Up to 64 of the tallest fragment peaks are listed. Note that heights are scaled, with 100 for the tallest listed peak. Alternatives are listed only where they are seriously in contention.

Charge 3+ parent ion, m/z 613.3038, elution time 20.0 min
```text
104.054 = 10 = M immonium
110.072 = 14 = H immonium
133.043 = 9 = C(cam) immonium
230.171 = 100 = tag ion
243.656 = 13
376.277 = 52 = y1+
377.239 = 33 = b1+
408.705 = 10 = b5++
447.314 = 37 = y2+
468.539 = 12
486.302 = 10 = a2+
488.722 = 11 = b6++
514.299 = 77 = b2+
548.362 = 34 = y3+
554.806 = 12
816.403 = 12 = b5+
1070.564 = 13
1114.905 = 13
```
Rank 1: [+229.1629]-FHMGNC[+57.0215]AENTAK[+229.1629] (prob. 99%)
Modifications: a TMT 6/10/11-plex tag on the N-terminus, carbamidomethylation on C6 and a TMT 6/10/11-plex tag on K12; Calculated mass: 1836.9017 Da; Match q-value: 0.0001; From protein: Acetyl-CoA acetyltransferase, mitochondrial (acat1, Q6AZA0); Position in protein: 184-195; Protein's organism: Danio rerio; Neutral mass: 1836.890 Da

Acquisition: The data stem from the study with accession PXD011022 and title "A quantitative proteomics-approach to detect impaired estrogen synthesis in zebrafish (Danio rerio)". Organism of origin: Danio rerio. Zebrafish were exposed for 21 days to the aromatase inhibitor fadrozole at 0, 0.1, 1 and 10 µg/L in a fish short-term reproduction assay to link aromatase inhibition with reproductive effects. Liver and gonad proteomes of each sex were quantified by TMT-6plex, with the dose groups and replicates pooled into one multiplexed run per tissue. Conditions of this sample: material: liver; time: 21 days exposure. Digestion: trypsin. The peptides were measured on Q Exactive.